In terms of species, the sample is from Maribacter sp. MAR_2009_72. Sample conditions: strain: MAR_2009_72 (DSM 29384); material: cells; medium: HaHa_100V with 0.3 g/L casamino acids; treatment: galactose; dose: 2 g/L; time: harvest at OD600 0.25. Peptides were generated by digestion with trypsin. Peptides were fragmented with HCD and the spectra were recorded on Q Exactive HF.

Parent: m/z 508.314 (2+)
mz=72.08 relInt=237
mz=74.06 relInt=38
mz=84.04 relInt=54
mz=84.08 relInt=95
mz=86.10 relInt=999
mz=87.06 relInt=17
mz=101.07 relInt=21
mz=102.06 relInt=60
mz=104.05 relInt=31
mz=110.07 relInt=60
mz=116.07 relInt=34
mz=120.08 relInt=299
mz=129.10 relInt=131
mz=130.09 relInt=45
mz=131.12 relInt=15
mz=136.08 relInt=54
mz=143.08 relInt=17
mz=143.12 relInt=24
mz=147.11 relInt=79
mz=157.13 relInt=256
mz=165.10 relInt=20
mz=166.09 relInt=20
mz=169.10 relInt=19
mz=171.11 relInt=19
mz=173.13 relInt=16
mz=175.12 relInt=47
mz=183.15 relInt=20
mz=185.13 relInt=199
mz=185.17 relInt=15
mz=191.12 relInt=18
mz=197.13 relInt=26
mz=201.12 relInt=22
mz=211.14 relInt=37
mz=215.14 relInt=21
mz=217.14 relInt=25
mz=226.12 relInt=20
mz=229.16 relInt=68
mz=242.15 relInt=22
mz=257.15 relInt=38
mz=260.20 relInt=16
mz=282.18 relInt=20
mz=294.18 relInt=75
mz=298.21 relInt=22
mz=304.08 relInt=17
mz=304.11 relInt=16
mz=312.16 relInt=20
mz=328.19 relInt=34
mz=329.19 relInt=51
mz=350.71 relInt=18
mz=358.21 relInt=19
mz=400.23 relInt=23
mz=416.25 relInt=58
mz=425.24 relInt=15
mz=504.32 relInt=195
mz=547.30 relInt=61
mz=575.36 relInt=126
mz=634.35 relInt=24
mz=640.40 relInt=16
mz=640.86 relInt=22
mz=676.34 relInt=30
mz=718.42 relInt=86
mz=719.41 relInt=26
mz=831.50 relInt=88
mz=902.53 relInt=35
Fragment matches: [(86.10, "Imm-L/I"), (120.08, "Imm-F"), (157.13, "a2"), (185.13, "b2"), (504.32, "y4"), (129.10, "y1-H2O"), (575.36, "y5"), (84.08, "Imm-K-NH3"), (831.50, "y7"), (718.42, "y6"), (147.11, "y1"), (294.18, "y2"), (229.16, "internal LE[Methyl]-CO"), (416.25, "y7(2+)"), (130.09, "y1-NH3"), (257.15, "internal LE[Methyl]"), (211.14, "internal PL"), (328.19, "internal ALE[Methyl]"), (298.21, "b3"), (282.18, "internal APL"), (183.15, "internal PL-CO"), (169.10, "internal AP"), (358.21, "internal PLF"), (350.71, "y6-H2O(2+)"), (425.24, "internal LE[Methyl]AP")]
Rank 1: LALE[Methyl]APLFK [high]
PTMs: methylation on E4
Calculated mass: 1014.6114 Da
Bonds covered: 6 of 8
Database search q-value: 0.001
Precursor neutral mass: 1014.613 Da
Order not fixed by the main ion series: L1-A2, P6-L7